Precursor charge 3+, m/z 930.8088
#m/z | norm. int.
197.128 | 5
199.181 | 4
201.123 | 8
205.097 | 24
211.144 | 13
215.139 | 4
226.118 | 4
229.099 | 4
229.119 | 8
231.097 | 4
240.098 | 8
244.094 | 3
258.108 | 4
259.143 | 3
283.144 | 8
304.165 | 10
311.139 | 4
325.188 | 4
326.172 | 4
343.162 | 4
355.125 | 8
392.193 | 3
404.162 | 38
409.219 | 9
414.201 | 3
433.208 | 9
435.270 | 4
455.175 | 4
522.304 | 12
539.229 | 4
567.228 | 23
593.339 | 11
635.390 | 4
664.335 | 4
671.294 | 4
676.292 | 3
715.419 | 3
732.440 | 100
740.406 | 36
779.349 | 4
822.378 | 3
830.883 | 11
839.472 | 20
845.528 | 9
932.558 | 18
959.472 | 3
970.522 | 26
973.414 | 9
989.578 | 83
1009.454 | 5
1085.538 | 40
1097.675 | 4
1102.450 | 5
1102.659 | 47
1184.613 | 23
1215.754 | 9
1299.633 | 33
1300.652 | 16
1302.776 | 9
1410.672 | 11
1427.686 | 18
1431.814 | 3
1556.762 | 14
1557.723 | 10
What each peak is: 201.123 (SI internal), 211.144 (IP internal), 229.099 (a2), 283.144 (FY-28 internal), 311.139 (FY internal), 392.193 (y3-17), 404.162 (b3), 409.219 (y3), 522.304 (y4), 539.229 (a4), 567.228 (b4), 635.390 (y5), 671.294 (b10-18^2), 715.419 (y6-17), 732.440 (y6), 845.528 (y7), 932.558 (y8), 973.414 (b7), 989.578 (y9), 1102.450 (b8), 1102.659 (y10), 1215.754 (y11), 1299.633 (b22-18^2), 1302.776 (y12), 1431.814 (y13)
What it could be:
1) C[Pyro-carbamidomethyl]LFYYKDEKEESILGSIPLLSFR	70%

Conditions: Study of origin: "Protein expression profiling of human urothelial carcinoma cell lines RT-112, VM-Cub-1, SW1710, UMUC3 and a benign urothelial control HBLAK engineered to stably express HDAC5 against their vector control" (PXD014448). Material from Homo sapiens was analysed. Conditions of this sample: strain: RT-112; material: cultured cells; genotype: empty vector control; health: urothelial carcinoma; medium: DMEM GlutaMAX with 10% fetal calf serum. The protease here was trypsin. Acquired on Q Exactive with HCD.